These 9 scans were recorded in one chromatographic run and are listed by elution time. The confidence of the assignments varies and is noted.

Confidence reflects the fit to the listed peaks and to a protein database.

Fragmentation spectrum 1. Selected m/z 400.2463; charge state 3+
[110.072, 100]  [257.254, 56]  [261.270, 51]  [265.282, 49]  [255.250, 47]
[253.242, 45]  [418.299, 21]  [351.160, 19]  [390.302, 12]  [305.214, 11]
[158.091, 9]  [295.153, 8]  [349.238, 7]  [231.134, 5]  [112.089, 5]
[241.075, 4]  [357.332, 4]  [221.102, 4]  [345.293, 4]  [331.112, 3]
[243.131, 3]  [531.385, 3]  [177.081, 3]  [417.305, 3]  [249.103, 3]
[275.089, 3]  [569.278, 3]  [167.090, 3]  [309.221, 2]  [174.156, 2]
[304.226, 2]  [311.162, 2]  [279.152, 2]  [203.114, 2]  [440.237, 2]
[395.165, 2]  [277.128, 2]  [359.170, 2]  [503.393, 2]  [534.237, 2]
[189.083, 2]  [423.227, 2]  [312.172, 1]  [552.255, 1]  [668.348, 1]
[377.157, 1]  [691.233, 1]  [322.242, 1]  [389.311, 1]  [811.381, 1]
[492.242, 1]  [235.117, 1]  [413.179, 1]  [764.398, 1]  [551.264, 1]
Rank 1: (+304.21)-ILVEQHR - 0.85
PTMs: a TMTpro tag on the N-terminus; Elemental formula: C47[13C]7H92N14[15N]2O14; Share of listed intensity explained: 34%; Observed mass: 1197.717 Da
Peak labels: immonium H at 110.072, y1-NH3 at 158.091, y2-NH3 at 295.153, whole tag at 305.214, int. EQH-H2O at 377.157, a1 at 390.302, int. EQH at 395.165, b1 at 418.299, y3 at 440.237, a2 at 503.393, b2 at 531.385, y4-H2O at 551.264, y4-NH3 at 552.255, y4 at 569.278, y5 at 668.348, y6-NH3 at 764.398

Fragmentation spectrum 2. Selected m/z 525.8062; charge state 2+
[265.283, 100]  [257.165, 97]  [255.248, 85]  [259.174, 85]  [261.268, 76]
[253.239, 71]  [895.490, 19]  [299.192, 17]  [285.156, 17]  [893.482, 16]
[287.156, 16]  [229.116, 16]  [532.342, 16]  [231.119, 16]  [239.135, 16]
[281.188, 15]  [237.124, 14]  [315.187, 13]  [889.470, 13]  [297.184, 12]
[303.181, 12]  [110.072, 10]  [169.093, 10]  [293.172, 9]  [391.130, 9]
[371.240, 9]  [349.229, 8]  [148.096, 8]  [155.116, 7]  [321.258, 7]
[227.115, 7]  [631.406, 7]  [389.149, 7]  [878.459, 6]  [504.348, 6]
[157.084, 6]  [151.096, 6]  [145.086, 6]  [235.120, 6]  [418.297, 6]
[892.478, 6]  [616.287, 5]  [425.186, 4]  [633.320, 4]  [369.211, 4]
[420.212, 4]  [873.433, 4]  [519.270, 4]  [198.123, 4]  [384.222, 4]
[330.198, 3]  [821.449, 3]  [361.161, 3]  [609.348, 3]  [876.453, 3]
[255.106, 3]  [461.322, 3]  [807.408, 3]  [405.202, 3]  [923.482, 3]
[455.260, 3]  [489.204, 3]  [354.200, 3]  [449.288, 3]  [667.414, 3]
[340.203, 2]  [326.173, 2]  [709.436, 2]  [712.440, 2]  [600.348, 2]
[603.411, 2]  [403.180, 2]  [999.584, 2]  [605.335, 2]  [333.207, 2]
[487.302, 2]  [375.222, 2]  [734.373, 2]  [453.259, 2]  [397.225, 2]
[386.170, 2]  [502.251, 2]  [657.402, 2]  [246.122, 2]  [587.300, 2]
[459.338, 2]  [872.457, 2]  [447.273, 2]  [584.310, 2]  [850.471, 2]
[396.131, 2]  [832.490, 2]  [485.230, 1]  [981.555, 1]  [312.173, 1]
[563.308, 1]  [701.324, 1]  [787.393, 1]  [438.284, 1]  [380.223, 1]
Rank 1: no peptide assigned
Observed mass: 1049.598 Da

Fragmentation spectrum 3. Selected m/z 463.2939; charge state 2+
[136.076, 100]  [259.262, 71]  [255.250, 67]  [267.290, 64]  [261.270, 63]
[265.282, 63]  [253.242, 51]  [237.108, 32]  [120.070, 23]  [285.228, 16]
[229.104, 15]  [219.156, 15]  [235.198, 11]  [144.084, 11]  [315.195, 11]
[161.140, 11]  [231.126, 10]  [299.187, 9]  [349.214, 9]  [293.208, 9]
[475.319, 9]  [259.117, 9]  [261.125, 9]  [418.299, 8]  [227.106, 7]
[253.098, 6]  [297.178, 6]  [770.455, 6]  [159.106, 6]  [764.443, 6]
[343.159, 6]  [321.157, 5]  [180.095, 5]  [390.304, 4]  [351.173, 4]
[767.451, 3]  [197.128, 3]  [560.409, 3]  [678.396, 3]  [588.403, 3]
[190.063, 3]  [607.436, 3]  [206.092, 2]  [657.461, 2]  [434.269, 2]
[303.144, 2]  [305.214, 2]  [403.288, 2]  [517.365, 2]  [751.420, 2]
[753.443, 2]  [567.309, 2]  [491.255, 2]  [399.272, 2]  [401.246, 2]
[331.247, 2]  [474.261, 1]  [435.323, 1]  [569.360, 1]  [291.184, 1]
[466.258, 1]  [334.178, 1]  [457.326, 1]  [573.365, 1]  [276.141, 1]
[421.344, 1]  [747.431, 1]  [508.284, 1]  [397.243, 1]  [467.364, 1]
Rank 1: unidentified
Observed mass: 924.573 Da

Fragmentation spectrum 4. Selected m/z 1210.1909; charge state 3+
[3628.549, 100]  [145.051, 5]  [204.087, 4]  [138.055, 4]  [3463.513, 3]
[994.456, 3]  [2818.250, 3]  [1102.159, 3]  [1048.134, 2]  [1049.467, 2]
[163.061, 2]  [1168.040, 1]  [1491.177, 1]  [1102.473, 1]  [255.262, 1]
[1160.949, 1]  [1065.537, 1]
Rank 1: no confident match
Observed mass: 3627.551 Da

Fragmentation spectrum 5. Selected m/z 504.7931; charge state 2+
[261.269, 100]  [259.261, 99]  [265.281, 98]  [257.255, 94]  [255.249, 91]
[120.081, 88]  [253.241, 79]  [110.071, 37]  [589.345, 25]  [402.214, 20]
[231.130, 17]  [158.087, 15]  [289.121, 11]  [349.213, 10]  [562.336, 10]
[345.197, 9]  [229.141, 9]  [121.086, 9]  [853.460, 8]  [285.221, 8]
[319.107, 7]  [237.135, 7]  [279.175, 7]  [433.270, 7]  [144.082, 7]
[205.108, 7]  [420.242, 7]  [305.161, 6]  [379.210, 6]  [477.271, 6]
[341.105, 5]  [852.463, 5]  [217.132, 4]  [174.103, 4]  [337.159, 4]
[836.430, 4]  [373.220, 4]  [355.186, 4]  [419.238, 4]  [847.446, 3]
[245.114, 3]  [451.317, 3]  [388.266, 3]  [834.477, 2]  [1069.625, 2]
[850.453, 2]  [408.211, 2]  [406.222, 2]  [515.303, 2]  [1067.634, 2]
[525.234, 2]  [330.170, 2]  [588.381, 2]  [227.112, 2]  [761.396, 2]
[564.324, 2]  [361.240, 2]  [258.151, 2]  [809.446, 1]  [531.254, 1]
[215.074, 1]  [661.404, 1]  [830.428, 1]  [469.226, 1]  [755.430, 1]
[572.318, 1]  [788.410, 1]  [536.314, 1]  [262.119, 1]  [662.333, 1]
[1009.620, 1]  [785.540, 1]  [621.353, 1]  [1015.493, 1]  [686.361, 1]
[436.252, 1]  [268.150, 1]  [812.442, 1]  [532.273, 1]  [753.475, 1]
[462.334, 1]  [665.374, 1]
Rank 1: unidentified
Observed mass: 1007.572 Da

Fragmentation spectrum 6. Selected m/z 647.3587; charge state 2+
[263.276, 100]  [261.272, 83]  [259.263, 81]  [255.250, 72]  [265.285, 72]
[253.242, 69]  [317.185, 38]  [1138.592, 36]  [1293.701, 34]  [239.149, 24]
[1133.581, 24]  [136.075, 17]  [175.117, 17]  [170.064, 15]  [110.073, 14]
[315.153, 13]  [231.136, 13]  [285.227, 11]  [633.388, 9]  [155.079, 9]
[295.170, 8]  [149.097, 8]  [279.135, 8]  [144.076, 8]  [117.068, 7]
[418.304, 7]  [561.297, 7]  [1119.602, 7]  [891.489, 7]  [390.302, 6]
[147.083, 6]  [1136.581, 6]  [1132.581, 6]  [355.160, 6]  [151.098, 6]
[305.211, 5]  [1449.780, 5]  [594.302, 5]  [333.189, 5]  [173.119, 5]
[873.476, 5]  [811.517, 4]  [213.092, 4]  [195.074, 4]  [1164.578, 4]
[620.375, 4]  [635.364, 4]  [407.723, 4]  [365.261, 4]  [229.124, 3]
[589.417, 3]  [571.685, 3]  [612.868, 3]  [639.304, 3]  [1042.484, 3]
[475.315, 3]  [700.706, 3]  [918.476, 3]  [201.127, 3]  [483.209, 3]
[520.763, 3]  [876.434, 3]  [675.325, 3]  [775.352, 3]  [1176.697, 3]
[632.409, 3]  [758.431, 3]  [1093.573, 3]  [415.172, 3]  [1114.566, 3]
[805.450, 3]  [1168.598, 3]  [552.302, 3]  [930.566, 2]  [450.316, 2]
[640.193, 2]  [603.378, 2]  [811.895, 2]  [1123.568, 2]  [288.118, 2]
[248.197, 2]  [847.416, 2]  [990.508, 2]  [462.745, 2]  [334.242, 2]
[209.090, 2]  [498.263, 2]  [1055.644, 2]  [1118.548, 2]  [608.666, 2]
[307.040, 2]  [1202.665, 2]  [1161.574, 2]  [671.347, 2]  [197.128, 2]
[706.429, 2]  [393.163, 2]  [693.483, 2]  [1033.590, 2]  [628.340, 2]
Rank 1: none found
Observed mass: 1292.703 Da

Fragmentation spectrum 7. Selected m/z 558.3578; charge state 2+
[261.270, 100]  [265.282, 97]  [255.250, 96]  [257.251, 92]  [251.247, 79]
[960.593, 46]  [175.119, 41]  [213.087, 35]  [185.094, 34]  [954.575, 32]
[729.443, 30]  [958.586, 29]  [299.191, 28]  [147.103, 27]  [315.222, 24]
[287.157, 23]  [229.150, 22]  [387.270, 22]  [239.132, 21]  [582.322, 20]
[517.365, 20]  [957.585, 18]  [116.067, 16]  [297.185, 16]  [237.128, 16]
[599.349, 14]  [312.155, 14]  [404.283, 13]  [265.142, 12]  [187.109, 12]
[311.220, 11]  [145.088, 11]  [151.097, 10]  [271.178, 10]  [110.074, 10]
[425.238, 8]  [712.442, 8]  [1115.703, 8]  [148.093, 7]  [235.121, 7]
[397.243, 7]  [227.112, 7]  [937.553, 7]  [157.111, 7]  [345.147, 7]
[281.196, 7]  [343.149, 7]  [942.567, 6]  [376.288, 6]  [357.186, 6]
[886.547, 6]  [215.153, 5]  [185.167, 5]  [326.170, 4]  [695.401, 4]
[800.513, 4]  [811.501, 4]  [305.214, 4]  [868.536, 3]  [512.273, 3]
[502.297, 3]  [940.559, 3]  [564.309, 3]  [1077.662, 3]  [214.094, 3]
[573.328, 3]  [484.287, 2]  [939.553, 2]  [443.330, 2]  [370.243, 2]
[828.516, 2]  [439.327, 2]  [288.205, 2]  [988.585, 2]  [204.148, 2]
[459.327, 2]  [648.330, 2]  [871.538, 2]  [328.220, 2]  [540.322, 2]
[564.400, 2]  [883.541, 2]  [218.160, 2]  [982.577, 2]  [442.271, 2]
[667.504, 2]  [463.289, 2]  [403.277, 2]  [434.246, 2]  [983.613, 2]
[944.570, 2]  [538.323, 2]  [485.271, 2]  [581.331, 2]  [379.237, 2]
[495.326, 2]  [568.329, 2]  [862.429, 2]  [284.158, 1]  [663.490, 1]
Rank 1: (+304.21)-VLPDVLR - 0.90
PTMs: a TMTpro tag on the N-terminus; Elemental formula: C45[13C]7H91N11[15N]2O13; Share of listed intensity explained: 16%; Observed mass: 1114.701 Da
Peak labels: y1 at 175.119, y2-NH3 at 271.178, y2 at 288.205, whole tag at 305.214, y3-NH3 at 370.243, a1 at 376.288, y3 at 387.270, b1 at 404.283, y4-H2O at 484.287, y4-NH3 at 485.271, y4 at 502.297, b2 at 517.365, y5-H2O at 581.331, y5-NH3 at 582.322, y5 at 599.349, y6-NH3 at 695.401, y6 at 712.442, b4 at 729.443, b5 at 828.516, precursor at 1115.703

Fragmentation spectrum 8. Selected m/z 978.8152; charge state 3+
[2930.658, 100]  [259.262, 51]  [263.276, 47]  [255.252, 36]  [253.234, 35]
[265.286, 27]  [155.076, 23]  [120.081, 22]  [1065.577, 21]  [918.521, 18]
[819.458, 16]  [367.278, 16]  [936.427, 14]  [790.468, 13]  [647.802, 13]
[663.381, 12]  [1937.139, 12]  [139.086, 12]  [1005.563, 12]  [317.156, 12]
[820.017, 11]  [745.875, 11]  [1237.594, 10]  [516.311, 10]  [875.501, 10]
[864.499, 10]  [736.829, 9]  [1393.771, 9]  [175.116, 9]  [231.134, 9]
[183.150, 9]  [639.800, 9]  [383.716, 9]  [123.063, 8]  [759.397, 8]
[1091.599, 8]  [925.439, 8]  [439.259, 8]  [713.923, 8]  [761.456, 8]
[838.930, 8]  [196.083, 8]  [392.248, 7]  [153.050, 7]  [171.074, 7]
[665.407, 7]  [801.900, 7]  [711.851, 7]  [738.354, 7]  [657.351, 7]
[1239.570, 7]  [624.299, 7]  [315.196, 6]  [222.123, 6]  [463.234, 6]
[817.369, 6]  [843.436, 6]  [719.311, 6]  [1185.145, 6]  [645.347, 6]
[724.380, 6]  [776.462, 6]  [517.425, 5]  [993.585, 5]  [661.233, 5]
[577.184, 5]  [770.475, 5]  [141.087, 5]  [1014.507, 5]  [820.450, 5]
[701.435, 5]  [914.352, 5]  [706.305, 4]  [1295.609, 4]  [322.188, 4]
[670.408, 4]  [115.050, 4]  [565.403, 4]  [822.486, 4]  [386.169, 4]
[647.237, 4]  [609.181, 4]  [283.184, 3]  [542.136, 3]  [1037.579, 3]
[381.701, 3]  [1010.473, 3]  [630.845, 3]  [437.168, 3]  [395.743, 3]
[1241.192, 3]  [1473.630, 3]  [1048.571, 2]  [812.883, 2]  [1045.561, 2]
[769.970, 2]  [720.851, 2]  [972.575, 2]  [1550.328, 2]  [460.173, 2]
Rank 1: (+304.21)-SPSSVGVFPSGSTFGPETGEVASSGFR - 0.85
PTMs: a TMTpro tag on the N-terminus; Elemental formula: C123[13C]7H197N31[15N]2O44; Share of listed intensity explained: 12%; Observed mass: 2933.424 Da
Peak labels: immonium F at 120.081, y1 at 175.116, y2 at 322.188, b1 at 392.248, y6 at 624.299, b4-H2O at 645.347, y14 2+ at 720.851, b6 at 819.458, b7 at 918.521, y10 at 1010.473, b8 at 1065.577

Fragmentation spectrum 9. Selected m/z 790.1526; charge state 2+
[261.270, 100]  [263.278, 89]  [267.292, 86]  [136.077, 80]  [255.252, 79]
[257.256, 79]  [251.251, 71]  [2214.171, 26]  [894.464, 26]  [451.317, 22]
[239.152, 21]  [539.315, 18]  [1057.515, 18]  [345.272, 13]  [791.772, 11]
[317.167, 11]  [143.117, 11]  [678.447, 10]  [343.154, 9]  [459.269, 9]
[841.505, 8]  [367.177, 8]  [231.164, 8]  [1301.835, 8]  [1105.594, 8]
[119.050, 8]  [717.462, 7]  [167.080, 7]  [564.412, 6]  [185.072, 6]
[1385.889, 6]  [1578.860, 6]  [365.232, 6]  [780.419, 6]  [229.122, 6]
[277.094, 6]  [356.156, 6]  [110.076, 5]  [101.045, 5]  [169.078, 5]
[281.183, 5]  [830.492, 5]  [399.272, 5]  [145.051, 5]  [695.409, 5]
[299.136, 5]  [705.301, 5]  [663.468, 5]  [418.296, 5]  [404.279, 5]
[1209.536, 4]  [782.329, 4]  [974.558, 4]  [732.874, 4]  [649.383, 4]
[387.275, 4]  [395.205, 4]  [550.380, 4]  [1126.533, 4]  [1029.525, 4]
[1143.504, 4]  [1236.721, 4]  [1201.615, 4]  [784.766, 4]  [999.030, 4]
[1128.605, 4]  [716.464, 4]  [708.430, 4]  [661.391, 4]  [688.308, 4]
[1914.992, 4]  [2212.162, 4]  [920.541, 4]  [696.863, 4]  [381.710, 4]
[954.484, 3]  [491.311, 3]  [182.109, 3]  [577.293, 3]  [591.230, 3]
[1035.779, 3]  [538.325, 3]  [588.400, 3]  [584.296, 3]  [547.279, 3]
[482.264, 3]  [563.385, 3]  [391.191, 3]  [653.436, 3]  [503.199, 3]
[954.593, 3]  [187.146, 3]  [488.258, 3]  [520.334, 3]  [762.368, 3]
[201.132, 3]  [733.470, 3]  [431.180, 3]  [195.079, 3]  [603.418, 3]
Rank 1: none found
Observed mass: 1578.291 Da

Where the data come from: The origin of the sample is Cricetulus griseus. Sample details: run type: fraction series; strain: CHO-K1 GS; material: cells; extract: tryptic peptides, high pH reversed-phase fraction; fraction: fraction 3. Protein digestion was performed with trypsin. The experiment used timsTOF Pro as its mass spectrometer.